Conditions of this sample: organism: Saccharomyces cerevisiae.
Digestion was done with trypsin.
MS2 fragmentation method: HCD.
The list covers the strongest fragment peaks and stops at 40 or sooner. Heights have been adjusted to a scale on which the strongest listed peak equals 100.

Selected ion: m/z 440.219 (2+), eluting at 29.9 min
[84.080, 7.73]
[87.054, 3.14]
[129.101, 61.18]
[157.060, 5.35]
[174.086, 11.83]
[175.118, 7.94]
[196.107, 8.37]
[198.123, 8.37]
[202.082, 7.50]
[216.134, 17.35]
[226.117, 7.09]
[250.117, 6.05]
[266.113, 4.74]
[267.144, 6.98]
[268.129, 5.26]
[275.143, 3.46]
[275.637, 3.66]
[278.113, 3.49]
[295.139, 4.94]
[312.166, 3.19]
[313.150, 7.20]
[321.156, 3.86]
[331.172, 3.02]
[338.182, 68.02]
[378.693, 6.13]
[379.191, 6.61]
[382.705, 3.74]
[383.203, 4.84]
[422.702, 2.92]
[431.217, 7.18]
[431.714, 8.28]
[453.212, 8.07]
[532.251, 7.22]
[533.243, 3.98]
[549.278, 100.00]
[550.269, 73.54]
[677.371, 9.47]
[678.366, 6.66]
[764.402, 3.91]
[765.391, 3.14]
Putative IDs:
- NSKPN(+0.98)YR 0.99
PTMs: deamidation on N5; Formula: C37H58N12O13; Calculated monoisotopic mass: 878.4246 Da; Share of listed intensity explained: 52%; Backbone bonds with an ion: 6 of 6; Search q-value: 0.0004; Observed mass: 878.423 Da; Order not fixed by the main ion series: none
Peak labels: 175.118 y1, 338.182 y2, 453.212 y3, 550.269 y4, 275.637 y4^2, 678.366 y5, 765.391 y6, 383.203 y6^2, 202.082 b2, 321.156 y2-17, 532.251 y4-18, 533.243 y4-17, 331.172 y5-17^2, 312.166 b3-18, 313.150 b3-17, 87.054 a1, 174.086 a2, 431.217 parent-18^2, 431.714 parent-17^2, 198.123 internal SK-18, 216.134 internal SK, 84.080 immonium K-17